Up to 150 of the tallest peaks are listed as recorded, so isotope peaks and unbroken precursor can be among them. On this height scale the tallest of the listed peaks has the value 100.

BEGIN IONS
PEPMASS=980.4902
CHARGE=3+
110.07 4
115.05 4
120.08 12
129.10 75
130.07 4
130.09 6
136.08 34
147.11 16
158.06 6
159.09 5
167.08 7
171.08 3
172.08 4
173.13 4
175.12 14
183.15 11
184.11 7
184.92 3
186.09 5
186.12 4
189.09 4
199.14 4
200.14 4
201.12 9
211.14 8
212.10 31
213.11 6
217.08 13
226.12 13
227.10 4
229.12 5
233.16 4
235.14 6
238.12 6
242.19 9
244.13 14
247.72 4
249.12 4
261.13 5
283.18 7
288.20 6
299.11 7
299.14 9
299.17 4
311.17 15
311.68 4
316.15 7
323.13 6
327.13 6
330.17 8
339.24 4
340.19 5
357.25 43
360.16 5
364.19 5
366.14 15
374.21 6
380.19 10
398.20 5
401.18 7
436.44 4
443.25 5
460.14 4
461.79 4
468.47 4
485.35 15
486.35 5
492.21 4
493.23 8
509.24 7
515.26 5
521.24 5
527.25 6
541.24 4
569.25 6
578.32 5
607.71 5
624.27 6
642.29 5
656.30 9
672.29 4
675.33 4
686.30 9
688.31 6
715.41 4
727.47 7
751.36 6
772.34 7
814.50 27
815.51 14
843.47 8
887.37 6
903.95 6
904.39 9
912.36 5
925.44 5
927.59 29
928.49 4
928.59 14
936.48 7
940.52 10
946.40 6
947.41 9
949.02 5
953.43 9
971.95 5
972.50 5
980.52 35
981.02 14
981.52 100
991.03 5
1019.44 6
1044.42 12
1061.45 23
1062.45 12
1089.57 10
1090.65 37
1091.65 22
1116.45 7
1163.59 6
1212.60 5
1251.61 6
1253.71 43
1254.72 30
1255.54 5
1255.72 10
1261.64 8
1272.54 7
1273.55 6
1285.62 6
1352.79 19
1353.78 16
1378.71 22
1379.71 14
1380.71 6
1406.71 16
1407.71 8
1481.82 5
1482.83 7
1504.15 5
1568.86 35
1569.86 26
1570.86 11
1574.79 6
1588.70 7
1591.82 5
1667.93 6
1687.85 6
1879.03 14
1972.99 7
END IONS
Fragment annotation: 147.11 = y1 +K | 357.25 = y3 +PI | 485.35 = y4 +K | 727.47 = y6 +EL | 814.50 = y7 +S | 927.59 = y8 +L | 1090.65 = y9 +Y | 1253.71 = y10 +Y | 1352.79 = y11 +V | 1481.82 = y12 +E | 1568.86 = y13 +S | 1667.93 = y14 +V | 1879.03 = y16 +PN | 1061.45 = b8 | 1272.54 = b10 +PN | 686.30 = b11 2+ +V | 129.10 = y1-H2O | 130.09 = y1-NH3 | 242.19 = y2-H2O | 339.24 = y3-H2O | 1089.57 = y18-NH3 2+ | 1261.64 = y21-NH3 2+ | 1044.42 = b8-NH3 | 173.13 = LS-CO internal | 183.15 = PI-CO internal | 184.11 = NP-CO internal | 189.09 = SE-CO internal | 201.12 = LS internal | 211.14 = PI internal | 212.10 = NP internal | 217.08 = SE internal | 229.12 = EV internal | 244.13 = DK internal | 299.14 = YY-CO internal | 311.17 = PNV internal | 316.15 = VSE internal | 327.13 = YY internal | 330.17 = LSE internal | 364.19 = YLS internal | 398.20 = PNVS internal | 443.25 = LSEL internal | 493.23 = YLSE internal | 527.25 = YYLS internal | 136.08 = immonium Y | 159.09 = immonium W | 213.11 = NP internal M+1 | 486.35 = y4 M+1 | 815.51 = y7 M+1 | 928.59 = y8 M+1 | 1062.45 = b8 M+1 | 1091.65 = y9 M+1 | 1254.72 = y10 M+1 | 1255.72 = y10 M+2 | 1273.55 = b10 M+1 | 1353.78 = y11 M+1 | 1482.83 = y12 M+1 | 1569.86 = y13 M+1 | 1570.86 = y13 M+2
Best candidate: [Acetyl]-N[Deamidated]DKWTGW[Oxidation]NPNVSEVYYLSELKPIK
Match probability: 80%
Other possibilities: [Acetyl]-NDKWTGW[Oxidation]N[Deamidated]PNVSEVYYLSELKPIK, probability 15%
Precursor neutral mass: 2938.449 Da

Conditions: organism=Borreliella burgdorferi. Experimental condition: run type: fraction series; strain: B31-5A4; extract: total proteome, high pH reversed-phase fractionation; fraction: fraction 9.